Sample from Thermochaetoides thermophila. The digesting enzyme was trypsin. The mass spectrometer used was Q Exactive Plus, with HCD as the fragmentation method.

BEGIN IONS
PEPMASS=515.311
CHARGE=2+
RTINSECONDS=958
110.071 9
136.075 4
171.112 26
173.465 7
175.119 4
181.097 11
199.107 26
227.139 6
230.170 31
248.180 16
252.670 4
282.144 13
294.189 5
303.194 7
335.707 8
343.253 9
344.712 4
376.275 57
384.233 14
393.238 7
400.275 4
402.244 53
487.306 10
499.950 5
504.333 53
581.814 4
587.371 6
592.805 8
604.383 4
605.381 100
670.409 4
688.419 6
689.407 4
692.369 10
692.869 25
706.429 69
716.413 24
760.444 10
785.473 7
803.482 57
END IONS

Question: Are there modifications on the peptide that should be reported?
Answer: Yes. On the peptide: acetylation on the N-terminus and a TMT 6/10/11-plex tag on K7.

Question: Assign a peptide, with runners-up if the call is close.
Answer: [+42.0106]-ALPTTQK[+229.1629]
Confidence: 0.99

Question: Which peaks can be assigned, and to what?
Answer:
376.275 → y1
504.333 → y2
605.381 → y3
706.429 → y4
803.482 → y5
402.244 → y5(2+)
227.139 → b2
487.306 → y2-17
587.371 → y3-18
688.419 → y4-18
689.407 → y4-17
344.712 → y4-18(2+)
785.473 → y5-18
393.238 → y5-18(2+)
171.112 → int. PT-28
181.097 → int. PT-18
199.107 → int. PT
230.170 → cleaved tag

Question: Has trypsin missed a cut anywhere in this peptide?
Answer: Count: 0.